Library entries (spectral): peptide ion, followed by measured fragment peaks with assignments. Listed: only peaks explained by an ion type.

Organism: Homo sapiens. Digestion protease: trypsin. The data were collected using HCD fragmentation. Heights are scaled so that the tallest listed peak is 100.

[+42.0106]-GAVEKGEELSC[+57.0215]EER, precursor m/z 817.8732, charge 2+
143.082	5	a2
153.067	7	b2-H2O
171.077	9	b2
171.113	2	AV internal
175.119	3	y1
229.120	3	VE internal
240.135	11	EK-H2O internal
252.135	3	b3-H2O
258.146	4	EK internal
270.147	14	b3
304.166	3	y2
399.189	8	b4
584.308	4	b6
593.236	4	y4
618.783	19	y10 2+
674.302	5	y11-H2O 2+
680.270	14	y5
683.305	16	y11 2+
713.345	3	b7
732.838	8	y12 2+
768.356	3	y13 2+
793.355	11	y6
808.868	100	precursor-H2O 2+
922.399	12	y7
1051.440	13	y8
1108.463	77	y9
1236.560	18	y10
1365.602	17	y11
1464.683	5	y12
How sure: almost certain